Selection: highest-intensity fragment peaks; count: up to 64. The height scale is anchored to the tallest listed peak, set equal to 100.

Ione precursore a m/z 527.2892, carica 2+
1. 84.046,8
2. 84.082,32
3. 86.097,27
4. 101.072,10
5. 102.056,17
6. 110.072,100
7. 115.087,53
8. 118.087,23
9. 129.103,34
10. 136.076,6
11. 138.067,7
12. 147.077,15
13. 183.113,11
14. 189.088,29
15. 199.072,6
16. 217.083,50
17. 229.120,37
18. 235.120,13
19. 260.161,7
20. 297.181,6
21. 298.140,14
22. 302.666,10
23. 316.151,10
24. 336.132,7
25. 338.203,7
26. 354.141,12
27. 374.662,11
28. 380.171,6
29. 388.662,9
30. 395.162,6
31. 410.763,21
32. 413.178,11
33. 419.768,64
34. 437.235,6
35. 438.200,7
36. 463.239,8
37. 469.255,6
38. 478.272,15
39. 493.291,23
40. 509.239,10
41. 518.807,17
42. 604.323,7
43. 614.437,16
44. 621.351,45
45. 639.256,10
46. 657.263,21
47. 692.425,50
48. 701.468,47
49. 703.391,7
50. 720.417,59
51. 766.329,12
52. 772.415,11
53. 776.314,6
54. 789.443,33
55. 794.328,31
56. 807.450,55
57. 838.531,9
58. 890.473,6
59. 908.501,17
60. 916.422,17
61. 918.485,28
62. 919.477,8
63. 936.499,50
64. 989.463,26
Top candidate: KLNHQVSEV
Confidence: very strong
Modified residues: none; Elemental formula: C45H76N14O15; Error: +2.3 ppm; Cleavages seen: 6 of 8; From protein: Ras-related protein Rab-17 (RAB17, Q9H0T7); Residues: 164-172; Species: Homo sapiens; Precursor neutral mass: 1052.564 Da; Residues whose order the peaks leave open: L2-H4
Assigned peaks: 118.087 y1, 463.239 y8(2+), 493.291 b4, 621.351 b5, 720.417 b6, 807.450 b7, 936.499 b8, 229.120 y2-H2O, 316.151 y3-H2O, 604.323 b5-NH3, 302.666 b5-NH3(2+), 703.391 b6-NH3, 789.443 b7-H2O, 918.485 b8-H2O, 919.477 b8-NH3, 692.425 a6, 908.501 a8, 380.171 int. NHQ, 84.046 Imm-E-H2O, 84.082 Imm-K-NH3, 86.097 Imm-L/I, 101.072 Imm-Q, 102.056 Imm-E, 110.072 Imm-H
Probably mixed in: SEHSKVRLV (2+, m/z 527.81): 217.083 b2, 354.141 b3, 614.437 y5, 701.468 y6, 838.531 y7

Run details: The material is from Homo sapiens. Sample conditions: extract: MHC class I immunoprecipitated peptides. Keep in mind that nobody digested this sample with a protease before measuring it. Spectra were acquired on orbitrap.